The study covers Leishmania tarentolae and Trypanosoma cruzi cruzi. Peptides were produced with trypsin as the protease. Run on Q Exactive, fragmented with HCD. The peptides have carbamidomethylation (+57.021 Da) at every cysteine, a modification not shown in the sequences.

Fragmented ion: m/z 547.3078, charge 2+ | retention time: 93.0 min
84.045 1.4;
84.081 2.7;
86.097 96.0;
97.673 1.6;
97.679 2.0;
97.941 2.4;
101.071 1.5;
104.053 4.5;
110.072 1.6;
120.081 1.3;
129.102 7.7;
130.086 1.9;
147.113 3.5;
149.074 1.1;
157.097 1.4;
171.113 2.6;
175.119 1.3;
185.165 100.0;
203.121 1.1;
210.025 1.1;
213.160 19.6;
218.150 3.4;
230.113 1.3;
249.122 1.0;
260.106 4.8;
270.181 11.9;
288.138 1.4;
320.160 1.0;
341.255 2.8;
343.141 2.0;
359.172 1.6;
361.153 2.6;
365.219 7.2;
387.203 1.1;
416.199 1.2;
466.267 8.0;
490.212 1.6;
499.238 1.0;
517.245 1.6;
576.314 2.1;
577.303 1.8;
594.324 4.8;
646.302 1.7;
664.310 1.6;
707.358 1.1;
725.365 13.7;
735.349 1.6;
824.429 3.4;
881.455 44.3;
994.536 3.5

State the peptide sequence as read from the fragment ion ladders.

At charge 2+, a precursor m/z of 547.3078 gives a neutral mass of 1092.601 Da.

Reading from the C-terminal end, the y series starts at water plus a proton (19.018):
y1 147.113: +128.095 = K
y2 218.150: +71.037 = A
y3 365.219: +147.069 = F
y4 466.267: +101.048 = T
y5 594.324: +128.057 = Q
y6 725.365: +131.041 = M
y7 824.429: +99.064 = V
y8 881.455: +57.026 = G
y9 994.536: +113.081 = L/I
From: last y ion; to: whole peptide (MH+); difference: 99.07 = V

For the b series, read from the N-terminus and start from a proton (1.007):
b2 213.160: +212.153 = perhaps L/I + V (order unknown)
b3 270.181: +57.021 = G

Peptide matched to the spectrum: VIGVMQTFAK, computed mass 1092.600 Da. Caveat: nothing in these steps tells L from I.

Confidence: secure
What each peak is:
84.045	immonium Q-NH3
84.081	immonium K-NH3
86.097	immonium L/I
101.071	immonium Q
104.053	immonium M
120.081	immonium F
129.102	y1-H2O
130.086	y1-NH3
147.113	y1
157.097	int(GV)
171.113	int(IG)
185.165	a2
213.160	b2
218.150	y2
230.113	int(QT)
249.122	int(TF)
260.106	int(MQ)
270.181	b3
288.138	int(GVM)
320.160	int(TFA)
343.141	int(MQT-H2O)
359.172	int(VMQ)
361.153	int(MQT)
365.219	y3
416.199	int(GVMQ)
466.267	y4
576.314	y5-H2O
577.303	y5-NH3
594.324	y5
707.358	y6-H2O
725.365	y6
824.429	y7
881.455	y8
994.536	y9